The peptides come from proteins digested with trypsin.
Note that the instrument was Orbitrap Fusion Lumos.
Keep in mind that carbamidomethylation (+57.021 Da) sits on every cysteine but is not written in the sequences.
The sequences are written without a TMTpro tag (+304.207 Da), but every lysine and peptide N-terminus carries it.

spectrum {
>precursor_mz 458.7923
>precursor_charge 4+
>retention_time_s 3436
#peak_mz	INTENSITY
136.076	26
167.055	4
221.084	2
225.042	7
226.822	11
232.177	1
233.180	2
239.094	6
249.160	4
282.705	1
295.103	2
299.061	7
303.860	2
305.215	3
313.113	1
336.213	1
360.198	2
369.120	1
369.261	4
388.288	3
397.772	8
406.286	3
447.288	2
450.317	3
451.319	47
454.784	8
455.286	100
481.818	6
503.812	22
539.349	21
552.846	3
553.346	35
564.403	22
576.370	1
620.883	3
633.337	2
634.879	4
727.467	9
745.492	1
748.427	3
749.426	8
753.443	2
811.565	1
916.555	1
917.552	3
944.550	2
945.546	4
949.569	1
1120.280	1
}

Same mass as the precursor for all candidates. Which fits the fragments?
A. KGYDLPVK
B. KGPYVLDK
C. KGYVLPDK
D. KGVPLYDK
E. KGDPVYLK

Answer: E
b and y ions matched in the spectrum: 3 for A, 3 for B, 3 for C, 3 for D and 10 for E.

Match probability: 99%
Fragment annotation: 455.29 is b3²⁺, 451.32 is y1, 553.35 is b5²⁺, 136.08 is Y immonium, 503.81 is b4²⁺, 564.40 is y2, 727.47 is y3, 397.77 is b2²⁺, 634.88 is b6²⁺, 369.26 is b1²⁺, 305.22 is tag ion, 282.71 is y2²⁺